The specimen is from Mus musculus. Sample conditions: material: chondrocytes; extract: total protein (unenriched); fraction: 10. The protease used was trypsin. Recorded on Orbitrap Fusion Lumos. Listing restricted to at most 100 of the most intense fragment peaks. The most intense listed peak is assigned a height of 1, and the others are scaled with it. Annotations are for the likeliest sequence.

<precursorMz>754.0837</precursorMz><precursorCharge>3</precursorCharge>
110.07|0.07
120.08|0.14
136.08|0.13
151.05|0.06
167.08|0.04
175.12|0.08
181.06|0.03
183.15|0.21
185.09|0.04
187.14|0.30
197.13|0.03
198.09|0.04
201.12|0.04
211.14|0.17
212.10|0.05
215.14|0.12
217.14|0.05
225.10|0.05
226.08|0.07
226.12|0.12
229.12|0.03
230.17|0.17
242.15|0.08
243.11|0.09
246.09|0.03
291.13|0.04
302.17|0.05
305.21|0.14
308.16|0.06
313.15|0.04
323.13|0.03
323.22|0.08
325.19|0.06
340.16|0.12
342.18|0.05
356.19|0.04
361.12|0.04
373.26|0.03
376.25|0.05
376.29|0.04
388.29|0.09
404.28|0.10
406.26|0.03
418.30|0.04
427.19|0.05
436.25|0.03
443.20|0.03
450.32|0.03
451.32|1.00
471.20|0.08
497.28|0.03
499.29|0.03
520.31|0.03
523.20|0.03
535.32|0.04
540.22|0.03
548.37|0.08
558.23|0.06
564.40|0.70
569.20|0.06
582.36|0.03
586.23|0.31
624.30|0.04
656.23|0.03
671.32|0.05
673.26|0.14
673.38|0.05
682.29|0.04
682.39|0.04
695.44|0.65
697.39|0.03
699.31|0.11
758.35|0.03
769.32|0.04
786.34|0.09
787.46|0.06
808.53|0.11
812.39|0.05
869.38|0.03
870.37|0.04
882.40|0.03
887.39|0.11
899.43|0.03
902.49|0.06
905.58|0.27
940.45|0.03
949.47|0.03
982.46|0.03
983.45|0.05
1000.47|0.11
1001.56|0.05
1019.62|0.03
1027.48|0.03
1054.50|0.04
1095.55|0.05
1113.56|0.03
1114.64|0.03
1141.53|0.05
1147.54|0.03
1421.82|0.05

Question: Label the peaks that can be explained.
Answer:
ion	m/z
y1	451.32
y2	564.40
y3	695.44
y4	808.53
y5	905.58
y6	1019.62
b2	215.14
b3	302.17
b8	887.39
b9	1000.47
b10	1113.56
b2-H2O	197.13
b6-NH3	624.30
b8-H2O	869.38
b8-NH3	870.37
b9-H2O	982.46
b9-NH3	983.45
b10-H2O	1095.55
a2	187.14
int. SP-H2O	167.08
int. PL-CO	183.15
int. SP	185.09
int. IS	201.12
int. PL	211.14
int. NP	212.10
int. PQ	226.12
int. DI	229.12
int. LQ	242.15
int. QN	243.11
int. NM	246.09
int. SPQ	313.15
int. NPL	325.19
int. PQN	340.16
int. PLM	342.18
int. LQN	356.19
int. NMD	361.12
int. SPQN	427.19
int. PQNM	471.20
int. PQNMD	586.23
int. PQNMDI	699.31
tag ion	305.21

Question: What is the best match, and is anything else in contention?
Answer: {"TISPQNMDILQNPLMIK[+304.2071]": "very high"}

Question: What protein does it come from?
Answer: Alpha-N-acetylgalactosaminidase (Naga, Q9QWR8), residues 288 to 304.

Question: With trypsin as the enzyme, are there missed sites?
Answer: No site was missed.